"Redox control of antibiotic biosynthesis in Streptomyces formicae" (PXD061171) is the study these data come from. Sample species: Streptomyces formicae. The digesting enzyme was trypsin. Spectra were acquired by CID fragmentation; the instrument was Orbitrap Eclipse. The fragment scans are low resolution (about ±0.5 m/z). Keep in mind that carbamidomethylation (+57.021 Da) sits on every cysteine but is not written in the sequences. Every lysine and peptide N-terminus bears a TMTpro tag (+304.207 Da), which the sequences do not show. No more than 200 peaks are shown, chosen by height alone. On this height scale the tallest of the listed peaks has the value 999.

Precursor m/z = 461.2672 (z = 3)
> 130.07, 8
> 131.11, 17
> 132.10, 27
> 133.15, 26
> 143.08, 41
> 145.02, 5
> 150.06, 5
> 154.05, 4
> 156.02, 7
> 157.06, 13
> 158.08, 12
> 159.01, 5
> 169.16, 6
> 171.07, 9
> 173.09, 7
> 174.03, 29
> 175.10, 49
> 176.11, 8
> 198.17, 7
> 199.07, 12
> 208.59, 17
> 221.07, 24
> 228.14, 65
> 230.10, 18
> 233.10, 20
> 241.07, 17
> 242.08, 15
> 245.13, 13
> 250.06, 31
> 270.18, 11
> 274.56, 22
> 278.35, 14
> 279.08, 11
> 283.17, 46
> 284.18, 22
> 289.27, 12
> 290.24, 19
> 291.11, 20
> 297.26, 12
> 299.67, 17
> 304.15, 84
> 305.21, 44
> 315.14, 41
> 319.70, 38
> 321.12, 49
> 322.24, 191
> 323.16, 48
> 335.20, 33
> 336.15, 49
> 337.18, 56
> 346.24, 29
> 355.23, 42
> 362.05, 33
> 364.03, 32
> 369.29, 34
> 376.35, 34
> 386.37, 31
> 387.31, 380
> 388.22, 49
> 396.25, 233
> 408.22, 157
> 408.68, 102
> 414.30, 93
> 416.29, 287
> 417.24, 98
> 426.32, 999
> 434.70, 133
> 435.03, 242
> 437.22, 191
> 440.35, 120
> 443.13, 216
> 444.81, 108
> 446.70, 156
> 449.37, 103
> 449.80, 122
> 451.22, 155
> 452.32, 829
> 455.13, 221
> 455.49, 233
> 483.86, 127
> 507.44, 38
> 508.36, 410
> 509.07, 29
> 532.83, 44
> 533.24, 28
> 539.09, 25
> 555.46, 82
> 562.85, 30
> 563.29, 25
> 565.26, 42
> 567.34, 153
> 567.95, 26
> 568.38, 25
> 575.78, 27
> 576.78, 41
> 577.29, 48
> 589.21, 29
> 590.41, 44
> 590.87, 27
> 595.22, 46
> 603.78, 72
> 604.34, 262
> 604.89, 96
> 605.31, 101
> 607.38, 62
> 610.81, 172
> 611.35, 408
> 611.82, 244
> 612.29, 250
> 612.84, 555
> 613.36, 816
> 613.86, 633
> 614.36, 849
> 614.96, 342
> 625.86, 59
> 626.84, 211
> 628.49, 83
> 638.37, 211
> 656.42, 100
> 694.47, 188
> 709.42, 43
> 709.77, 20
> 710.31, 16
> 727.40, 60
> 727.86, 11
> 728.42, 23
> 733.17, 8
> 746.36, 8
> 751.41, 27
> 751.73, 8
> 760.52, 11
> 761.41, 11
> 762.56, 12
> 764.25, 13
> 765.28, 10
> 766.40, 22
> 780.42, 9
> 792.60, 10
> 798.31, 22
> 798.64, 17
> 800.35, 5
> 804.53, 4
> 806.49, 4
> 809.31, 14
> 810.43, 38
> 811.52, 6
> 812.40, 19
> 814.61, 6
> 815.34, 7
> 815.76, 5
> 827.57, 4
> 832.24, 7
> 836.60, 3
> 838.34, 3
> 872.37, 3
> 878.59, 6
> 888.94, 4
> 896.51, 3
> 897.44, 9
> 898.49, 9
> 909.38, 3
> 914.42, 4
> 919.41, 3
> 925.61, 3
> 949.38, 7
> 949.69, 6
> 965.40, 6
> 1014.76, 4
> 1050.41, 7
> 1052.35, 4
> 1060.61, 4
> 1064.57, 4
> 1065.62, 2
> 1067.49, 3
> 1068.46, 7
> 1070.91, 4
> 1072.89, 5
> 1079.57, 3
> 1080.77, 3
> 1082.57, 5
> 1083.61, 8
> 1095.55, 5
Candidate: YVAATRPGSR
Posterior probability: 90%
Modified residues: only the fixed ones; Chemical formula: C54[13C]7H101N17[15N]2O17; Precursor mass error: -0.0 ppm; Observed mass: 1380.780 Da
Marked peaks:
- 416.29: y4+
- 604.34: b9++
- 455.49: parent-H2O+++
- 638.37: b3+
- 408.22: y8++
- 567.34: b2+
- 483.86: b6++
- 440.35: a1+
- 417.24: y4+ isotope
- 337.18: y6++
- 175.10: y1+
- 709.42: b4+
- 810.43: b5+
- 811.52: b5+ isotope